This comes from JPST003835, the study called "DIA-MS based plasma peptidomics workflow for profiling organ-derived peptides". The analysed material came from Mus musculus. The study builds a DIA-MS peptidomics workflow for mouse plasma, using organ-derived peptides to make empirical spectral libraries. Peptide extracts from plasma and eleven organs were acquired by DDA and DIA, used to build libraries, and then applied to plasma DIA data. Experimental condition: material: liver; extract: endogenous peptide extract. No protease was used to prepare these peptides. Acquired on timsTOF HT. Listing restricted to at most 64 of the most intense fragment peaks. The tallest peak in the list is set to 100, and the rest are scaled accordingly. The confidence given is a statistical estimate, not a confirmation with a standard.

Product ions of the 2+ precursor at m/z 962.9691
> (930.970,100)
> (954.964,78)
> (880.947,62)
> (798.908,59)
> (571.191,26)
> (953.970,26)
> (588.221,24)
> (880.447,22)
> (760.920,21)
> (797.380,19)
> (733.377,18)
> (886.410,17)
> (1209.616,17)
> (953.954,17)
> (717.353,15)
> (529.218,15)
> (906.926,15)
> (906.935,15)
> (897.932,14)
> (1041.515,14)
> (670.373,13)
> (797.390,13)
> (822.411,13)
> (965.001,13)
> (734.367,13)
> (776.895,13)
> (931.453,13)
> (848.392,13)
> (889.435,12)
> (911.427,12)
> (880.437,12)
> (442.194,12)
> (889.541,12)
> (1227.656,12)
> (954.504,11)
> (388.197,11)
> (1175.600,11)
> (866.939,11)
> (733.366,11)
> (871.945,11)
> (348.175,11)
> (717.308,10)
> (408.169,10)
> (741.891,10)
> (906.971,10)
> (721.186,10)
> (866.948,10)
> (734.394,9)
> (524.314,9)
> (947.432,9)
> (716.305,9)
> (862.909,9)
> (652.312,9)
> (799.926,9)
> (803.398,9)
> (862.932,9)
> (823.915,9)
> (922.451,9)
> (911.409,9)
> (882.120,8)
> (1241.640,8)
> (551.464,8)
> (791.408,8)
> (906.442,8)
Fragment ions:
| m/z | ion |
|---|---|
| 930.970 | precursor-CH4SO^2+ |
| 798.908 | b15^2+ |
| 571.191 | y4-NH3 |
| 588.221 | y4 |
| 880.447 | b16^2+ |
| 797.380 | b8 |
| 886.410 | y7 |
| 1209.616 | b12 |
| 953.954 | precursor-H2O^2+ |
| 529.218 | b6-H2O |
| 897.932 | y16-NH3^2+ |
| 776.895 | y13^2+ |
| 911.427 | b9 |
| 442.194 | b5-H2O |
| 733.366 | y12^2+ |
| 871.945 | b16-NH3^2+ |
| 716.305 | y5 |
| 652.312 | y5-CH4SO |
| 803.398 | y14-H2O^2+ |
| 1241.640 | y10 |
| 906.442 | y16^2+ |
Potential peptides:
- [Acetyl]-ATSASSHLNKGIKQMYM[Oxidation] (secure, 99%)
PTMs: acetylation on the N-terminus and oxidation on M17; Precursor error: +2.8 ppm; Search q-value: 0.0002; Source protein: Glutamine synthetase (Glul, P15105); Position in protein: 2-18; Taxon: Mus musculus; Observed mass: 1923.924 Da; Residues whose order the peaks leave open: T2-A4, S6-H7, G11-I12, Q14-M15